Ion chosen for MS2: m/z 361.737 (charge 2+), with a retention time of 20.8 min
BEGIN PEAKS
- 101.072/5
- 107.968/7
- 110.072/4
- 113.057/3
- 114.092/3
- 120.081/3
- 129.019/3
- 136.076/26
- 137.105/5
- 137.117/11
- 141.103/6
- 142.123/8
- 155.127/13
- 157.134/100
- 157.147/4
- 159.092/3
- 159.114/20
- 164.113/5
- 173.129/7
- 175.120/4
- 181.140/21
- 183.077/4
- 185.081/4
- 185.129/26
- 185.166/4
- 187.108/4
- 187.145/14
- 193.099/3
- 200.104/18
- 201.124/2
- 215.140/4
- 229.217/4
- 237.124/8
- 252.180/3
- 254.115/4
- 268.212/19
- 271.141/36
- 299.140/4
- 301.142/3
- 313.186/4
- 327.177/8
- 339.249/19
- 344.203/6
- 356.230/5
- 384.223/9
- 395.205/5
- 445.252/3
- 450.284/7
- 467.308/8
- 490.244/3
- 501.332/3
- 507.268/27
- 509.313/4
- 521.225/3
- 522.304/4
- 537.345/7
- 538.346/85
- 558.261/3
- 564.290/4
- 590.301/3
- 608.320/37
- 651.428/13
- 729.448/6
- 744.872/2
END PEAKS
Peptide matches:
  ALAQALK(+8.01): leaning
  ALAQAIK(+8.01): doubtful
Mass alone cannot separate the I and L versions.
Matched peaks (first sequence): imm. Q (101.072); y(1)-H2O (137.117); y(1) (155.127); a(2) (157.134); b(2) (185.129); internal AQ (200.104); y(2) (268.212); internal AQA (271.141); internal LAQ (313.186); y(3) (339.249); a(4) (356.230); b(4) (384.223); y(4)-NH3 (450.284); y(4) (467.308); y(5) (538.346); y(6) (651.428)

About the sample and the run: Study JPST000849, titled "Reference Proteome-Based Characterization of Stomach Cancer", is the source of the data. The sample comes from Homo sapiens. The sample: strain: MKN-74; material: cells; health: stomach cancer; fraction: fraction 7. Cleaved with trypsin. Instrument: Q Exactive (fragmentation by HCD).